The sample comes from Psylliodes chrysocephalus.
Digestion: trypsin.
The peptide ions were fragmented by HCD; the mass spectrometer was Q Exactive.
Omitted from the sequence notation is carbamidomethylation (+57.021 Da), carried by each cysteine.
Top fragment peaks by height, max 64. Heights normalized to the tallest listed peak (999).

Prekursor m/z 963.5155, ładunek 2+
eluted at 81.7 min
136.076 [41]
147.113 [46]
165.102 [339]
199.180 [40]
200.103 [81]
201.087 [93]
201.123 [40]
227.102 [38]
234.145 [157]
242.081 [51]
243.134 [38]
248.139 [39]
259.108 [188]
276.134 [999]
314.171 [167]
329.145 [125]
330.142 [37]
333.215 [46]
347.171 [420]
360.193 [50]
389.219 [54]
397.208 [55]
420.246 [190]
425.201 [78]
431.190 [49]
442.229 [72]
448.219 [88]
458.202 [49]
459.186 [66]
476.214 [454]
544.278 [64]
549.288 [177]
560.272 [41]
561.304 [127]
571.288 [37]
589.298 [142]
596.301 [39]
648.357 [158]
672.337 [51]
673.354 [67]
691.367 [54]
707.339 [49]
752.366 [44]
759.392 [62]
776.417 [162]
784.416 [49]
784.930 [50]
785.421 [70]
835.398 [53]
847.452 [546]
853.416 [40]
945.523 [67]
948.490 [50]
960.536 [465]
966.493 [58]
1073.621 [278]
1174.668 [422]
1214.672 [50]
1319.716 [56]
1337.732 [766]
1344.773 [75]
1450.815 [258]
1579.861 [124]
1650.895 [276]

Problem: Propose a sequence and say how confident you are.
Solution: FQAEIYTLIAQVESVSK - 99%

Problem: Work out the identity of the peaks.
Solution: imm Y 136.076, y1 147.113, int(QA) 200.103, int(AE) 201.087, y2 234.145, int(EI) 243.134, a2 248.139, b2-NH3 259.108, b2 276.134, int(AEI) 314.171, int(QAE) 329.145, b3-NH3 330.142, y3 333.215, b3 347.171, y4 420.246, int(QAEI) 442.229, a4 448.219, b4-H2O 458.202, b4-NH3 459.186, b4 476.214, y5 549.288, a5 561.304, b5-H2O 571.288, b5 589.298, y6 648.357, b6 752.366, y7-NH3 759.392, y7 776.417, b7-H2O 835.398, y8 847.452, b7 853.416, b8-H2O 948.490, y9 960.536, b8 966.493, y10 1073.621, y11 1174.668, y12-H2O 1319.716, y12 1337.732, y13 1450.815, y14 1579.861, y15 1650.895

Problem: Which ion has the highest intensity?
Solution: For m/z 276.134, the assignment is b2: the first 2 residues (FQ), charge 1+.

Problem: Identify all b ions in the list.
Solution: b2, b3, b4, b5, b6, b7 and b8.

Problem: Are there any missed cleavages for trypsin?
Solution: Count: 0.

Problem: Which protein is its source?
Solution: Paramyosin (PSYICH_LOCUS13448, A0A9P0GES1), residues 152 to 168.